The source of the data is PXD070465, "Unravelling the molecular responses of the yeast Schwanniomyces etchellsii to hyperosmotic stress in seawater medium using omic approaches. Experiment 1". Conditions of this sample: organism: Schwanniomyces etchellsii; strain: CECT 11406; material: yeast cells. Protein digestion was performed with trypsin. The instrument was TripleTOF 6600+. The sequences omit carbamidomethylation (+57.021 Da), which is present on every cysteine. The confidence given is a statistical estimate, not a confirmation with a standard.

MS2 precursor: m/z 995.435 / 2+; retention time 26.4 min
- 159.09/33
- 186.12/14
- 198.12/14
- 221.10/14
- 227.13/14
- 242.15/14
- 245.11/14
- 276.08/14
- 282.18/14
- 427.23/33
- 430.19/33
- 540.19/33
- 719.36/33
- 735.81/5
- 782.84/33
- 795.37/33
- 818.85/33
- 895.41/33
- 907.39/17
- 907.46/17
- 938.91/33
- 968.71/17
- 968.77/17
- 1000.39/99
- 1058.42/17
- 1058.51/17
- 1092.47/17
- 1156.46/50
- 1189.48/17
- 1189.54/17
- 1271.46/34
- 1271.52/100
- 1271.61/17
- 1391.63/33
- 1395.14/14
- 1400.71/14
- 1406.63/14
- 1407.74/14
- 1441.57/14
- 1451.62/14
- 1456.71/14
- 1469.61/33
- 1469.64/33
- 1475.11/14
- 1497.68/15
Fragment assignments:
y2 +EP: 245.11
y6: 719.36
y12: 1391.63
b8: 1000.39
b10 +GV: 1156.46
b11 +D: 1271.52
b13 +PT: 1469.61
b13-H2O: 1451.62
b14-H2O++: 782.84
W immonium: 159.09
Best candidate: SHDVCTWNGVDPTLYEP
Confidence: probable
Modifications: only the fixed ones; Molecular formula: C87H124N22O30S; Matched intensity: 39%; Stretches of unproven order: S1-C5, T6-N8, G9-V10, P12-T13, L14-Y15, E16-P17